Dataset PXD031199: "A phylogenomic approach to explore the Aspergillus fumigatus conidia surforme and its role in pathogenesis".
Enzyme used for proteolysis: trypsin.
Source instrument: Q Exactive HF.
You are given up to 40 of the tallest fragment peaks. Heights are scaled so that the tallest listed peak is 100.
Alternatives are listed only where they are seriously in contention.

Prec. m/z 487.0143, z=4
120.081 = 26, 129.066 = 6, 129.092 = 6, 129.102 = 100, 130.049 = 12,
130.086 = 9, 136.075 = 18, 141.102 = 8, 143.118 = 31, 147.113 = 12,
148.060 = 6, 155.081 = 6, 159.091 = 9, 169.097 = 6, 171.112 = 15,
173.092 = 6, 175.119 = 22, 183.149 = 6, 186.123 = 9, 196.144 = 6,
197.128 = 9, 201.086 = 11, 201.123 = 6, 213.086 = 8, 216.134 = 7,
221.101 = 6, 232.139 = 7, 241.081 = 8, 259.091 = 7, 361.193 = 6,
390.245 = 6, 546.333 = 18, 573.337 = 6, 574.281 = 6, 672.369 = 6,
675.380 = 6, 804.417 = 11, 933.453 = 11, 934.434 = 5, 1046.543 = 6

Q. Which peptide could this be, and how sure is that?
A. AVSKSQAVQLEEEGVSKR
Assignment confidence: 99%

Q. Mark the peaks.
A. 143.118 a2 | 171.112 b2 | 175.119 y1 | 390.245 y3 | 546.333 y5 | 672.369 b7 | 675.380 y6 | 804.417 y7 | 933.453 y8 | 1046.543 y9

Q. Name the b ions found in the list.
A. b2 and b7.

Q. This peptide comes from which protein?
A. Uncharacterized RNA-binding protein C4F6.14 (IFM60648_06411, A0ABQ1AIM6, Aspergillus lentulus), residues 429 to 446; it is shared, with other genes numbering 1.

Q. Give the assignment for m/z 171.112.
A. The peak at m/z 171.112 comes from b2, that is, the first 2 residues (AV), charge 1+.